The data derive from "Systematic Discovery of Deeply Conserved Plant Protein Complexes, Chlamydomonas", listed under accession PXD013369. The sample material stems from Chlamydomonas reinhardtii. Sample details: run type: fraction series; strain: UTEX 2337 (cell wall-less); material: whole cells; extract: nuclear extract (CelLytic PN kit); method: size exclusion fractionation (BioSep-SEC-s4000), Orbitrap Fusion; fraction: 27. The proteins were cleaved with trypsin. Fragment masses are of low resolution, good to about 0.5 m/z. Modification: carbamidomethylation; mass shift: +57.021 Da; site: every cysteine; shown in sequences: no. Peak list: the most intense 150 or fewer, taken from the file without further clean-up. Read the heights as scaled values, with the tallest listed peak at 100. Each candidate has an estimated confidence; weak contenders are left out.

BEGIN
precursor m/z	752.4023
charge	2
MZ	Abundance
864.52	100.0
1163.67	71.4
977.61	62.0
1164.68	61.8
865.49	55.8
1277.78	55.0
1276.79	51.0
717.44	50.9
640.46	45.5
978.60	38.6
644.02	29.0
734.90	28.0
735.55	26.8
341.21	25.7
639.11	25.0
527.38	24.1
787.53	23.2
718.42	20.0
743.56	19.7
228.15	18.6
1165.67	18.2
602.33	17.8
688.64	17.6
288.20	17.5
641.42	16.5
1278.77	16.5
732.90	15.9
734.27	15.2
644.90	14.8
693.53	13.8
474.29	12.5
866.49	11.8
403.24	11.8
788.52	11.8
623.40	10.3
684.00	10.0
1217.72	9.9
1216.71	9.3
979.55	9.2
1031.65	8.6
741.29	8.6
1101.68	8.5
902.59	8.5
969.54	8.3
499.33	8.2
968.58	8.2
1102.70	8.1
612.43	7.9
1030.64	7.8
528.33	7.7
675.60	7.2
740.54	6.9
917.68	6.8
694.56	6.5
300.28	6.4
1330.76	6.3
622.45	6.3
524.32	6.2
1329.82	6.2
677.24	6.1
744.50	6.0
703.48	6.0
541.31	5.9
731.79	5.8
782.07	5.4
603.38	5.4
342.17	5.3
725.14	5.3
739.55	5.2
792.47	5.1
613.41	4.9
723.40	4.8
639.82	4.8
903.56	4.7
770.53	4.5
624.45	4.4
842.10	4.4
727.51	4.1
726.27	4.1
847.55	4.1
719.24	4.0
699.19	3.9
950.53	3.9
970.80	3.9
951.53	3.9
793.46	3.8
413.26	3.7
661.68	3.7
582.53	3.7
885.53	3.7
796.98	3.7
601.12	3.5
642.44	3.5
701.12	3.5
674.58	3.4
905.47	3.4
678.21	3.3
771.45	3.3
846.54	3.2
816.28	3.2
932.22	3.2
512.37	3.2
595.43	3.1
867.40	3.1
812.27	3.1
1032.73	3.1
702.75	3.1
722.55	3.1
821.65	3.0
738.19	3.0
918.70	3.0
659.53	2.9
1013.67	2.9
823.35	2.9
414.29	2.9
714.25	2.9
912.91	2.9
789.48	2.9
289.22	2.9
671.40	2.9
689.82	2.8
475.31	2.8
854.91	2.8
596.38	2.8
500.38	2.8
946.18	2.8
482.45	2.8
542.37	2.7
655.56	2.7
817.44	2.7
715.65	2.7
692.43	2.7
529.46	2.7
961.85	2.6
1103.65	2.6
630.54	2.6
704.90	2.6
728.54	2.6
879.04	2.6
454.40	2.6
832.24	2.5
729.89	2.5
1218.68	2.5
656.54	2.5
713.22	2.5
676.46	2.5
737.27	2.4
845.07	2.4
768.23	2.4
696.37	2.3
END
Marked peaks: y2 = 288.20; y3 = 403.24; y4 = 474.29; y5 = 602.33; y6 = 717.44; y7 = 864.52; y8 = 977.61; y9 = 1163.67; y10 = 1276.79; y10++ = 639.11; b2 = 228.15; b3 = 341.21; b4 = 527.38; b5 = 640.46; b6 = 787.53; b7 = 902.59; b8 = 1030.64; b9 = 1101.68; b10 = 1216.71; b11 = 1329.82; b5-H2O = 622.45; b5-NH3 = 623.40; b6-NH3 = 770.53; b7-NH3 = 885.53; b8-NH3 = 1013.67; a4 = 499.33; a5 = 612.43; p-H2O++ = 743.56; y4 13C = 475.31; b4 13C = 528.33; y5 13C = 603.38; b5-NH3 13C = 624.45; b5 13C = 641.42; y6 13C = 718.42; b6 13C = 788.52; y7 13C = 865.49; b7 13C = 903.56; y8 13C = 978.60; y9 13C = 1164.68; b11 13C = 1330.76
Best hit: VQIWLFDQADLR
ID confidence: 99%
Calculated mass: 1502.7882 Da
Mass error: +1.3 ppm
Bonds covered: 10 of 11
Species: Chlamydomonas reinhardtii
Residues whose order the peaks leave open: V1-Q2